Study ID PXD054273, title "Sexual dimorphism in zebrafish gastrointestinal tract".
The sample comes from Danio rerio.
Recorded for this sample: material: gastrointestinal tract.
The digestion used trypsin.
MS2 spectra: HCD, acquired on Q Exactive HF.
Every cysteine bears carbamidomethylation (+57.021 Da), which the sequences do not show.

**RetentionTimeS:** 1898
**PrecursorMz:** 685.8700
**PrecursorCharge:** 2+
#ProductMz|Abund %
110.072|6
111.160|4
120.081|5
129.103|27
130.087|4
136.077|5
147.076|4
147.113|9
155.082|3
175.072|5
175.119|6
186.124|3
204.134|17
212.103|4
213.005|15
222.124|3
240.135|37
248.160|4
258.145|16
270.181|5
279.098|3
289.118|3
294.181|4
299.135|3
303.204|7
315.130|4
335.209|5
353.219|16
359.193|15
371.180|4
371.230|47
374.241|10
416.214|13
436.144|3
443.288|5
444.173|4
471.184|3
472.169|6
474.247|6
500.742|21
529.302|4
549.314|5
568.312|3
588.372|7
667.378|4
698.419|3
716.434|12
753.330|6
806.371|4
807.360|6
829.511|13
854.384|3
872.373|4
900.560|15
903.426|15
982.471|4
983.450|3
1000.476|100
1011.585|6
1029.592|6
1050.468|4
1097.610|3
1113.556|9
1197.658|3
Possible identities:
* SSNAE(-h2o)AIQTIAVGK, probability 50%
* S(-h2o)SNAEAIQTIAVGK, probability 10%
* SS(-h2o)NAEAIQTIAVGK, probability 10%
* other, probability 30%
The peaks do not settle the modification site.
Observed mass: 1369.725 Da
Labelled peaks, taking the likeliest candidate:
y1 147.11
y2 204.13
y3 303.20
y4 374.24
y6 588.37
y7 716.43
y8 829.51
y9 900.56
y10 1011.59
b2 175.07
b3 289.12
b5 471.18
y1-H2O 129.10
y1-NH3 130.09
y2-H2O 186.12
y7-H2O 698.42
a2 147.08